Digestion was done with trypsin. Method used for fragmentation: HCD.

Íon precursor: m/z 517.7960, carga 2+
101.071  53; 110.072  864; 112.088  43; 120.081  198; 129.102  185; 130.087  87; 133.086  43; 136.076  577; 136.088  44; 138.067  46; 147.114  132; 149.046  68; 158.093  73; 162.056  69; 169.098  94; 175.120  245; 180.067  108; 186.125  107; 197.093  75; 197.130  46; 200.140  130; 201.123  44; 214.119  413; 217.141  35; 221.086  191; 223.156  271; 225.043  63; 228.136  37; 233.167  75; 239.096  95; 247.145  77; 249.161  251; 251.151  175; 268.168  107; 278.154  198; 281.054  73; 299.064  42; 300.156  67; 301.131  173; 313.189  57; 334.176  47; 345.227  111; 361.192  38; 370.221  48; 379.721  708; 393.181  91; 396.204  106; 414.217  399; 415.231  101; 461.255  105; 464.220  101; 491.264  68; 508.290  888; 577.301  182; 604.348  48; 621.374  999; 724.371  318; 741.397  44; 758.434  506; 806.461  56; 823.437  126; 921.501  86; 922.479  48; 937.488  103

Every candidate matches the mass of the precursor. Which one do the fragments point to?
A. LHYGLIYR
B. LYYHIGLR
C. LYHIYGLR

Result: C, LYHIYGLR. Matched b and y ions per candidate: 6 for A, 6 for B and 9 for C.

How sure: almost certain
Peak annotations:
175.120 y1 +R
345.227 y3 +GL
508.290 y4 +Y
621.374 y5 +I
758.434 y6 +H
379.721 y6^2
921.501 y7 +Y
461.255 y7^2
414.217 b3 +LYH
158.093 y1-NH3
491.264 y4-NH3
604.348 y5-NH3
396.204 b3-H2O
249.161 a2
223.156 internal HI-CO
251.151 internal HI
301.131 internal YH
334.176 internal IYG
110.072 immonium H
112.088 immonium R-NH3
136.076 immonium Y